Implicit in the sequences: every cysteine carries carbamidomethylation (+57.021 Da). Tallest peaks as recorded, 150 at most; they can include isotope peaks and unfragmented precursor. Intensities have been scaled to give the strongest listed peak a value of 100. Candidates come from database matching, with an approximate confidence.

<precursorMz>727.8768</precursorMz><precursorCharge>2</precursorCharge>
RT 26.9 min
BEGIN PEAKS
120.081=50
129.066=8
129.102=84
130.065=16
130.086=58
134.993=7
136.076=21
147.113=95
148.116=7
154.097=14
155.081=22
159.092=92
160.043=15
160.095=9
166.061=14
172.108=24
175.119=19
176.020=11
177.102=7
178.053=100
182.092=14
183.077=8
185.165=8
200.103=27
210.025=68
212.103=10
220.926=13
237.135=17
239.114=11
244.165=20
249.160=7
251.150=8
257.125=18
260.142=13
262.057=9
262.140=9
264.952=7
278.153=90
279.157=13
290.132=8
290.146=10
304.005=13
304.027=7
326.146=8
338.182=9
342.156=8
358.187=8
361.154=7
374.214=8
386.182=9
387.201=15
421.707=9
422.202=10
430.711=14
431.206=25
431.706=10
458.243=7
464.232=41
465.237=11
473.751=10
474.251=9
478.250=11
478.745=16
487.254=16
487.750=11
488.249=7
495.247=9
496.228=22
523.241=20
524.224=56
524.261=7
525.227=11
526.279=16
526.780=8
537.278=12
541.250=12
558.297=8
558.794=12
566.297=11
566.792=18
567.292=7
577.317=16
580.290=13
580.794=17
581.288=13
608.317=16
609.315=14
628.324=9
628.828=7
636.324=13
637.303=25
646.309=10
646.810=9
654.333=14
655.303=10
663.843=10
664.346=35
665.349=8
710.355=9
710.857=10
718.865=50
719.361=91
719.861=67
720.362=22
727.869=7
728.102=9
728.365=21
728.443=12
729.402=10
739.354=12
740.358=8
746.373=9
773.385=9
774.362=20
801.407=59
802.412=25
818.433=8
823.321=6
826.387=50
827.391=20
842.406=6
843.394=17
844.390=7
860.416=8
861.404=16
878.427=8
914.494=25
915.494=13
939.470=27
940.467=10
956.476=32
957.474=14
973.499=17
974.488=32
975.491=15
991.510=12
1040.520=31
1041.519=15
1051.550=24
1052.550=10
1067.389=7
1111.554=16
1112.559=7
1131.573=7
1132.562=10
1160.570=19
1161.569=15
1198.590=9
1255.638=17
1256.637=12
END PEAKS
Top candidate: QAGFHIHSLWMK
Probability: 90%
Could also be: none in contention
Mods: none
Formula: C68H99N19O15S
Calculated monoisotopic mass: 1453.7289 Da
Cleavages seen: 11 of 11
Measured neutral mass: 1453.739 Da
Annotation:
Imm-F: 120.08
internal AG: 129.07
y1-H2O+: 129.10
y1-NH3+: 130.09
y1+: 147.11
y1+ isotope: 148.12
Imm-W: 159.09
Imm-W isotope: 160.10
a2+: 172.11
b2-H2O+: 182.09
b2-NH3+: 183.08
b2+: 200.10
b3-H2O+: 239.11
internal HI: 251.15
b3+: 257.13
y2-H2O+: 260.14
y2+: 278.15
y2+ isotope: 279.16
internal IHS: 338.18
internal GFH: 342.16
b4-H2O+: 386.18
internal SLW: 387.20
b8-H2O++: 430.71
b8-NH3++: 431.21
b8-NH3++ isotope: 431.71
y3+: 464.23
y3+ isotope: 465.24
b9-H2O++: 487.25
b5-H2O+: 523.24
b5-NH3+: 524.22
internal HSLW: 524.26
b5-NH3+ isotope: 525.23
y8++: 526.28
y8++ isotope: 526.78
b5+: 541.25
y4+: 577.32
b10-H2O++: 580.29
b10-H2O++ isotope: 580.79
y10++: 628.32
y10++ isotope: 628.83
b6-H2O+: 636.32
b6-NH3+: 637.30
b11-NH3++: 646.31
b11-NH3++ isotope: 646.81
b6+: 654.33
y11++: 663.84
y5+: 664.35
y5+ isotope: 665.35
prec-H2O++: 718.87
prec-NH3++: 719.36
prec-NH3++ isotope: 719.86
prec-NH3++ 2nd isotope: 720.36
prec++: 727.87
b7-H2O+: 773.39
b7-NH3+: 774.36
y6+: 801.41
y6+ isotope: 802.41
b8-H2O+: 860.42
b8-NH3+: 861.40
b8+: 878.43
y7+: 914.49
y7+ isotope: 915.49
b9-H2O+: 973.50
b9-NH3+: 974.49
b9-NH3+ isotope: 975.49
b9+: 991.51
y8+: 1051.55
y8+ isotope: 1052.55
b10-NH3+: 1160.57
b10-NH3+ isotope: 1161.57
y10+: 1255.64
y10+ isotope: 1256.64

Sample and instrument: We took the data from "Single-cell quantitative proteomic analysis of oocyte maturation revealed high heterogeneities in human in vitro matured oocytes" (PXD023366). The biological material was derived from Homo sapiens. Recorded for this sample: material: oocyte (single cell); time: metaphase II; treatment: in vivo maturation. Protease used: trypsin. Fragment spectra were generated by HCD and measured on Q Exactive HF.